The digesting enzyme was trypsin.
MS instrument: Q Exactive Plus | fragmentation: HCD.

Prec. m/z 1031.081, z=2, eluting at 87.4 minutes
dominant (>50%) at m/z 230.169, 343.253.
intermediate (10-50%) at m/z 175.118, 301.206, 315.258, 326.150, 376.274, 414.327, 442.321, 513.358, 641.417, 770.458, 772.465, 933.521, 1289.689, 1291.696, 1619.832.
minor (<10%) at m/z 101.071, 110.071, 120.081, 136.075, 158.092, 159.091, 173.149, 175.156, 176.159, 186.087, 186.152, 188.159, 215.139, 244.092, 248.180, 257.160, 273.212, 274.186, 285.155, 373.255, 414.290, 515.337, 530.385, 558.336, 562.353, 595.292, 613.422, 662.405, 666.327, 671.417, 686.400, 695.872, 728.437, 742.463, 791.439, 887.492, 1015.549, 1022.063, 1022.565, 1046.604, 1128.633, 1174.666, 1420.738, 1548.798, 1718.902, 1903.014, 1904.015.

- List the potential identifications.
  (tmt)-LVAQEYLQDTLGQVVR
Match probability: 99%
Could also be: none

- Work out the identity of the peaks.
  175.118,y1
274.186,y2
373.255,y3
558.336,y5
671.417,y6
772.465,y7
887.492,y8
1015.549,y9
1128.633,y10
1291.696,y11
1420.738,y12
1548.798,y13
1619.832,y14
1718.902,y15
343.253,b1
442.321,b2
513.358,b3
641.417,b4
770.458,b5
933.521,b6
1046.604,b7
1174.666,b8
1289.689,b9
158.092,y1-NH3
257.160,y2-NH3
315.258,a1
414.327,a2
613.422,a4
742.463,a5
1022.063,precursor-H2O++
1022.565,precursor-NH3++
186.087,internal-GQ
215.139,internal-TL
244.092,internal-QD
285.155,internal-GQV
101.071,imm Q
136.075,imm Y
230.169,whole tag

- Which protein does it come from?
  RAS protein activator like-3 (Rasal3, Q8C2K5), residues 541 to 556.